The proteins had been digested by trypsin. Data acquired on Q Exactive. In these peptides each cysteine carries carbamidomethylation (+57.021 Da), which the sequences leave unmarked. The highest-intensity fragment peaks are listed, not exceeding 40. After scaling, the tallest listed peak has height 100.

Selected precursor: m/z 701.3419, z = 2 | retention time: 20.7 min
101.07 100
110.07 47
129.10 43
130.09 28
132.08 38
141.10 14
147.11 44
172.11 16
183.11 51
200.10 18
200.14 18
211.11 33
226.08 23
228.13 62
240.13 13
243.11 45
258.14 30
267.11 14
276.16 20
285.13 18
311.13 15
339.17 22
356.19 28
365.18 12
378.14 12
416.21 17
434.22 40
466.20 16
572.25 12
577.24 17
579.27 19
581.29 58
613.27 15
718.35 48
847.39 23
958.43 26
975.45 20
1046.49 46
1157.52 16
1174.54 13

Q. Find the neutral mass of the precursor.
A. Neutral mass: 1400.669 Da; formula: (m/z − 1.00728) × 2.

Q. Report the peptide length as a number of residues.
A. Number of residues: 12.

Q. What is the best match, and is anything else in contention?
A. LNQAQEHFGTEK
Certainty: firm

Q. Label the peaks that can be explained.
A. 101.07 = imm Q; 110.07 = imm H; 129.10 = y1-H2O+; 130.09 = y1-NH3+; 147.11 = y1+; 172.11 = int(QA-CO); 200.10 = int(QA); 200.14 = a2+; 211.11 = b2-NH3+; 228.13 = b2+; 243.11 = int(NQ); 258.14 = y2-H2O+; 267.11 = int(EH); 276.16 = y2+; 285.13 = int(HF); 339.17 = b3-NH3+; 356.19 = b3+; 416.21 = y4-H2O+; 434.22 = y4+; 466.20 = int(AQEH); 579.27 = y10-NH3++; 581.29 = y5+; 718.35 = y6+; 847.39 = y7+; 958.43 = y8-NH3+; 975.45 = y8+; 1046.49 = y9+; 1157.52 = y10-NH3+; 1174.54 = y10+

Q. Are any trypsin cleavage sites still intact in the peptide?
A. Zero missed sites.

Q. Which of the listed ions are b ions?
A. b2 and b3.